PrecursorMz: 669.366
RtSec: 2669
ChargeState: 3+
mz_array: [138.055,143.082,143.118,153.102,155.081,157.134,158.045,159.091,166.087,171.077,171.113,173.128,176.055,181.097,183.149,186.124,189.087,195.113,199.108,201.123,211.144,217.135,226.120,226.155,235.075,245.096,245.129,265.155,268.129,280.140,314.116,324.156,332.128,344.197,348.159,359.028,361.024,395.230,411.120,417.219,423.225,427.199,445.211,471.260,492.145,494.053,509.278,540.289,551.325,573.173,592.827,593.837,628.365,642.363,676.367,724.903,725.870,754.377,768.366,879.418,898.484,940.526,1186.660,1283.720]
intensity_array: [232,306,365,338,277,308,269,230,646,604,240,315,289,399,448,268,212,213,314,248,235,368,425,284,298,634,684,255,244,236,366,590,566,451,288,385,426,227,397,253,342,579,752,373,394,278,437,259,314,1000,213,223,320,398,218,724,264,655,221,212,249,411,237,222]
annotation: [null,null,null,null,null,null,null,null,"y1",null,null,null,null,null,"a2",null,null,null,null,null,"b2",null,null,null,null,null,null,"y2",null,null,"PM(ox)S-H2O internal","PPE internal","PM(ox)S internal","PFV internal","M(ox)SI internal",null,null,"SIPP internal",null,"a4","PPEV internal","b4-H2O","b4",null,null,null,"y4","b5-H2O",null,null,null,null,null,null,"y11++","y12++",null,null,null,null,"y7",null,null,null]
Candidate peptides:
1) IPM(ox)SIPPEVKFNKPFVF (confidence 99%)
Molecular formula: C98H148N20O23S
Explained intensity: 34%
Cleavages seen: 8 of 16
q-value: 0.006
From protein: Alpha-1-antitrypsin (SERPINA1, P01009)
Residues: 380-396
Protein's organism: Homo sapiens
Residues the ladder does not order: I1-P2, M3-S4, P7-K10, F11-K13, P14-F15

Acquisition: Origin (species): Homo sapiens. Recorded for this sample: material: urine; method: CE-MS/MS, Orbitrap Velos, positive mode, HCD. Peptides analyzed as is, no protease digest.